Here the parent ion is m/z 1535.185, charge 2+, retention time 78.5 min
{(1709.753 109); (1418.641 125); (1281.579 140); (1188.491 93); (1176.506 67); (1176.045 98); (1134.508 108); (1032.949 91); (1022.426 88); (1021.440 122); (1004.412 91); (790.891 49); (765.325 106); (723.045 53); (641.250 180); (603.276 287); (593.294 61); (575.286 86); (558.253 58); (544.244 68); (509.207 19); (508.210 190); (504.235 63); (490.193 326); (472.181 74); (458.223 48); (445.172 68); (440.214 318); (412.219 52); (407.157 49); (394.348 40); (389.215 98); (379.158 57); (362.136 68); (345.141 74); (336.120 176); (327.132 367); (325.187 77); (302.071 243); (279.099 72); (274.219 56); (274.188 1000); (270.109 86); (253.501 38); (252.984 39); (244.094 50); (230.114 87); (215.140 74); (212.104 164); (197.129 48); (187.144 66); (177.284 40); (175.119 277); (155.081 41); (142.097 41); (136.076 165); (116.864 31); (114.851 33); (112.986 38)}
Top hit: YDGATIVPGDQGADYQHFIQQC[Carbamidomethyl]TDDVR
Confidence: 0.99
Modified residues: carbamidomethylation on C22
Backbone bonds with an ion: 14 of 26
Protein match: Coactosin-like protein (Cotl1, Q9CQI6)
Residues whose order the peaks leave open: Y1-D2, I6-D14, Y15-Q16, C22-T23
Peak identities: {"imm Y": 136.076, "int. PG": 155.081, "y1": 175.119, "int. TI-28": 187.144, "int. VP": 197.129, "int. GAT-18": 212.104, "int. TI": 215.140, "int. GAT": 230.114, "int. DQ": 244.094, "int. PGD": 270.109, "y2": 274.188, "b2": 279.099, "b3": 336.120, "int. DGAT": 345.141, "y3": 389.215, "b4": 407.157, "b5-18": 490.193, "y4": 504.235, "b5": 508.210, "b6-18": 603.276, "y6": 765.325, "y8-17": 1004.412, "y8": 1021.440, "y9": 1134.508, "y10": 1281.579, "y11": 1418.641, "y13": 1709.753}

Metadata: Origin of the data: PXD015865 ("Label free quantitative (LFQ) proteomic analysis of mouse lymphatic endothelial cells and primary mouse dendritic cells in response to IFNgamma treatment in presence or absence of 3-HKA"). The biological material was derived from Mus musculus. Recorded for this sample: extract: total cell lysate, 1D gel bands. The digestion used trypsin. Spectrometer: Q Exactive.